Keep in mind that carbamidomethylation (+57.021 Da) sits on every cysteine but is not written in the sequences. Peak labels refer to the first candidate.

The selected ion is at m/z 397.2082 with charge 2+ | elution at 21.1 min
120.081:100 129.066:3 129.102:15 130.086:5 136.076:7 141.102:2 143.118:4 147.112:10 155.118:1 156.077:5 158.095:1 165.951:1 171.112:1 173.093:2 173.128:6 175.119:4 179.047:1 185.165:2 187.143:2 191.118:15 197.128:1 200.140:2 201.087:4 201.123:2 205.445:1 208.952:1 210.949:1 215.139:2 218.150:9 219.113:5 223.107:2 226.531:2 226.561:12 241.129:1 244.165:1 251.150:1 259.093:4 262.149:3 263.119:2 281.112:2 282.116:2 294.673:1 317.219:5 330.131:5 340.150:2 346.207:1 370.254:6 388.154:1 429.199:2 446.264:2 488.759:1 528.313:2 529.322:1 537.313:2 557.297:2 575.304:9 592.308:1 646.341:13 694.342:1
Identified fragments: 147.11 is y1 | 218.15 is y2 | 317.22 is y3 | 446.26 is y4 | 575.30 is y5 | 646.34 is y6 | 219.11 is b2 | 129.10 is y1-18 | 130.09 is y1-17 | 200.14 is y2-18 | 201.12 is y2-17 | 557.30 is y5-18 | 191.12 is a2 | 143.12 is internal VA-28 | 171.11 is internal VA | 173.09 is internal AE-28 | 201.09 is internal AE | 259.09 is internal EE | 330.13 is internal AEE | 429.20 is internal AEEV | 120.08 is Imm-F
Leading candidate: FAEEVAK
Confidence: 99%
Mass error: +0.1 ppm; Cleavages seen: 6 of 6; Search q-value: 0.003; Taxon: Fervidobacterium changbaicum; Residues whose order the peaks leave open: none

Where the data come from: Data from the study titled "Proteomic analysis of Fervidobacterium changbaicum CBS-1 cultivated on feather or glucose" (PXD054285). Sample source (organism): Fervidobacterium changbaicum. Sample details: strain: CBS-1; genome: CP026721. Enzyme used for proteolysis: trypsin. Spectra from Orbitrap Exploris 480.